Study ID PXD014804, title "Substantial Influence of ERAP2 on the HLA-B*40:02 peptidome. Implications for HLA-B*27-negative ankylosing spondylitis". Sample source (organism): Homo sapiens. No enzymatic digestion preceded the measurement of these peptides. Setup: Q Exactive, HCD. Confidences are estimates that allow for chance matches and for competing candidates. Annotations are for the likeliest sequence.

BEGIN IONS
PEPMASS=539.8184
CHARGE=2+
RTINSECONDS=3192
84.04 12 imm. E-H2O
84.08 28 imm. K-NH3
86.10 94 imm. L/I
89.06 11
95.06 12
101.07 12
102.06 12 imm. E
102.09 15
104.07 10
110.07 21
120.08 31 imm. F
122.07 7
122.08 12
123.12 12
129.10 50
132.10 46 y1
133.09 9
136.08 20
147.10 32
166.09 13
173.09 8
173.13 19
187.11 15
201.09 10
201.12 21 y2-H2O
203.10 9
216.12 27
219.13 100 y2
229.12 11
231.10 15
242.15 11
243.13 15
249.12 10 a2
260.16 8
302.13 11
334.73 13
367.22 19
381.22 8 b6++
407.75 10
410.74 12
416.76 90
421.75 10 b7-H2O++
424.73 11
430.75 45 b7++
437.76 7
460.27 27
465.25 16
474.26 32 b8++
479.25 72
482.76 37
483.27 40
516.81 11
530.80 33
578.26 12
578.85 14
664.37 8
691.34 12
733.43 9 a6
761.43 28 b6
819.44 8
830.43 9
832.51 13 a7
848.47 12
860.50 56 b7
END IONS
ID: FERKSIVSL (0.85)
Molecular formula: C49H83N13O14
Error: +3.7 ppm
Share of listed intensity explained: 39%
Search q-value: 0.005
Source protein: Protein PRR14L (PRR14L, Q5THK1)
Species: Homo sapiens
Residues the ladder does not order: F1-I6